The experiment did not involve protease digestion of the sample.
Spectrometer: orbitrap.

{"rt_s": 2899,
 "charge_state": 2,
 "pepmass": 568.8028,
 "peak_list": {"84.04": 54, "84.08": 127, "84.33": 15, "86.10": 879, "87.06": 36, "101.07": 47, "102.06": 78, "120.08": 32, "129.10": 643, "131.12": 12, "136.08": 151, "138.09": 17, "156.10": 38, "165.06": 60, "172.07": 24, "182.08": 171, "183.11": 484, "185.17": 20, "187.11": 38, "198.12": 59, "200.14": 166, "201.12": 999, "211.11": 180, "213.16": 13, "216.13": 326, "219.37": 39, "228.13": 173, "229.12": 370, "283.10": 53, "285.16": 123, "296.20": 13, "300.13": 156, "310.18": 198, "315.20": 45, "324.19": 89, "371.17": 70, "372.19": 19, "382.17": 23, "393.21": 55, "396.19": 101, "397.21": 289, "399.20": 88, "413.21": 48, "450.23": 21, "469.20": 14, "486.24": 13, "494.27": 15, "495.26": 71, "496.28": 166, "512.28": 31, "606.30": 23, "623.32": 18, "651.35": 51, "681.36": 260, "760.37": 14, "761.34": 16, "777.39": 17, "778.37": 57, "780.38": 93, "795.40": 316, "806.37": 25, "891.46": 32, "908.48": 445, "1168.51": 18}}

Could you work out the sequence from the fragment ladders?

In neutral form, the 2+ precursor at m/z 568.8028 has a mass of 1135.591 Da.

Reading from the C-terminal end, the y series starts at water plus a proton (19.018):
y1 182.08: +163.06 = Y
y2 310.18: +128.10 = K
y3 397.21: +87.03 = S
y4 496.28: +99.07 = V
y6 681.36: +185.08 = maybe A + N, or G + Q; order not shown
y7 795.40: +114.04 = N
y8 908.48: +113.08 = L/I
Beyond the last y ion, up to the whole peptide (MH+): 228.12 = maybe D + L/I, or E + V; order not shown

These singly charged ions give only part of the sequence: [228.12 Da]LN[185.08 Da]VSKY. L stands for leucine or isoleucine, which have the same mass.

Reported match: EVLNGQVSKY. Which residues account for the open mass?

- EV: calculated 228.111, observed 228.12
- GQ: calculated 185.080, observed 185.08
The whole peptide comes to 1135.587 Da, against 1135.591 measured.

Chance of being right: 99%
Fragment assignments:
84.04 → imm. E-H2O
84.08 → imm. K-NH3
86.10 → imm. L/I
87.06 → imm. N
101.07 → imm. Q
102.06 → a1+
136.08 → imm. Y
172.07 → internal NG
182.08 → y1+
185.17 → internal VL-CO
187.11 → internal VS
198.12 → internal SK-H2O
200.14 → internal LN-CO
201.12 → a2+
211.11 → b2-H2O+
213.16 → internal VL
216.13 → internal SK
228.13 → internal LN
229.12 → b2+
285.16 → internal LNG
300.13 → internal NGQ
310.18 → y2+
315.20 → internal VSK
324.19 → b3-H2O+
372.19 → internal GQVS
397.21 → y3+
399.20 → internal NGQV
413.21 → internal LNGQ
495.26 → b5-H2O+
496.28 → y4+
623.32 → b6-H2O+
681.36 → y6+
777.39 → y7-H2O+
778.37 → y7-NH3+
795.40 → y7+
891.46 → y8-NH3+
908.48 → y8+